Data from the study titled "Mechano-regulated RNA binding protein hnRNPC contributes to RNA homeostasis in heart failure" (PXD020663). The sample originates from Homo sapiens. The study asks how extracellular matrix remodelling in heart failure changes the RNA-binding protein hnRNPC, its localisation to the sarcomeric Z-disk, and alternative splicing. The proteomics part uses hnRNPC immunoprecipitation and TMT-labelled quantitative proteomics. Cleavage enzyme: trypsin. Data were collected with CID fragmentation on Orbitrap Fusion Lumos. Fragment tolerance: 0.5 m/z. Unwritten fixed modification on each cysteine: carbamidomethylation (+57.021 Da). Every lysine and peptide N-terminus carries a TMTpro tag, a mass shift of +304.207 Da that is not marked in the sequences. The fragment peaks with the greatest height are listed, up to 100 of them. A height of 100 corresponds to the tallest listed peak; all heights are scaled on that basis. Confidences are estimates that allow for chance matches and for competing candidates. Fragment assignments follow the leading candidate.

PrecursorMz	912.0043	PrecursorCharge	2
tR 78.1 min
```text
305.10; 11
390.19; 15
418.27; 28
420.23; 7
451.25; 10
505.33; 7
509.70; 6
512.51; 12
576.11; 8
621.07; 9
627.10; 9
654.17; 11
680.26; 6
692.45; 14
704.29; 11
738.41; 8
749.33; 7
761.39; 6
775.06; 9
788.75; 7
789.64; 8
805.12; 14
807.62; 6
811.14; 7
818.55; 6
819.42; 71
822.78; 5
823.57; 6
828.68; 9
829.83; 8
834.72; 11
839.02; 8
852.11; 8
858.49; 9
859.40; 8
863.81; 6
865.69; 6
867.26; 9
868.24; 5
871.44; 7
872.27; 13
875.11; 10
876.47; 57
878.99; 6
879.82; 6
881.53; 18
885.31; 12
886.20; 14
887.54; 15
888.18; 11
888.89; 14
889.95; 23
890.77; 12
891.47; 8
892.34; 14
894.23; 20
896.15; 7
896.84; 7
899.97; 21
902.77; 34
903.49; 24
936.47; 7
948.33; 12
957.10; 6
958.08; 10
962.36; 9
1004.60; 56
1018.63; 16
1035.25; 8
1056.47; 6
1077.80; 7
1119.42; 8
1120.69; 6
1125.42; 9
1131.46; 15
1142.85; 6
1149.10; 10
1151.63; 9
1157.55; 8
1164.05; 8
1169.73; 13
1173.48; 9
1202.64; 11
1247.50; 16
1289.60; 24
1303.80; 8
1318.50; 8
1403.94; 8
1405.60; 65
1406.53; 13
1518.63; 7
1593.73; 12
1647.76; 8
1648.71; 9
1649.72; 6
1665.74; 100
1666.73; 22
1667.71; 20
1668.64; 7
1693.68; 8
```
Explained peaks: y5+ (621.07), y6+ +A (692.45), y8+ +AL (876.47), y9+ +Q (1004.60), y10+ +D (1119.42), y12+ +GA (1247.50), y13+ +A (1318.50), y14+ +S (1405.60), b1+ +I (418.27), b2+ +S (505.33), b5+ +AGA (704.29), b6+ +D (819.42), b8+ +QA (1018.63), b9+ +L (1131.46), b10+ +A (1202.64), b11+ +T (1303.80), b14+ +LTM (1648.71), y8-H2O+ (858.49), y11-NH3+ (1173.48), a1+ or y3-NH3+ (390.19), precursor-H2O++ (902.77), y14+ 13C (1406.53), b14+ 13C (1649.72)
Possible identities:
1) ISAGADQALATLTMR	very strong, 99%
Modifications: only the fixed ones
Theoretical neutral mass: 1821.9943 Da
Precursor error: -0.2 ppm
Intensity explained: 37%
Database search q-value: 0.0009
Protein: Tensin-2 (TNS2, Q63HR2)
Species: Homo sapiens
Measured neutral mass: 1821.994 Da
Order taken from the database: G4-A5, L12-M14